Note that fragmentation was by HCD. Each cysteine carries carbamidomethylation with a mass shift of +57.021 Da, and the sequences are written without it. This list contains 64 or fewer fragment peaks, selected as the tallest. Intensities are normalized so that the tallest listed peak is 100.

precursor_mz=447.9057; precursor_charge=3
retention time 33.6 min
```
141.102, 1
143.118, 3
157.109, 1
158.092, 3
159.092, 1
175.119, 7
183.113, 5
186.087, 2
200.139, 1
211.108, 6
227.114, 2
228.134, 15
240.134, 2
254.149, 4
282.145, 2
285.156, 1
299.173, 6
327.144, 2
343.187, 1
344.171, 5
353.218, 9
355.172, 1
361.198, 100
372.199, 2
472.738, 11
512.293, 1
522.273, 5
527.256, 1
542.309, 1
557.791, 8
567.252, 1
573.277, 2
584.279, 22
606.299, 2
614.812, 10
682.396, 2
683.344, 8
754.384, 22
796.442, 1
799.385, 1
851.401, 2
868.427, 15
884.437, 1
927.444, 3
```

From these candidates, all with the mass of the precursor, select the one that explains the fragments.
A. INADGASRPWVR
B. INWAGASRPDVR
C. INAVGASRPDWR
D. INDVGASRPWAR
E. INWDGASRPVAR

Selected: C, INAVGASRPDWR.

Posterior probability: 99%
Identified fragments:
157.109	y1-H2O
158.092	y1-NH3
159.092	imm W
175.119	y1
186.087	internal NA
200.139	a2
211.108	b2-NH3
228.134	b2
282.145	b3-NH3
285.156	internal NAV
299.173	b3
343.187	y2-H2O
344.171	y2-NH3
361.198	y2
372.199	y10+++
472.738	y8++
522.273	y9++
557.791	y10++
573.277	y4
606.299	y11-NH3++
614.812	y11++
799.385	y6-NH3
927.444	y8-NH3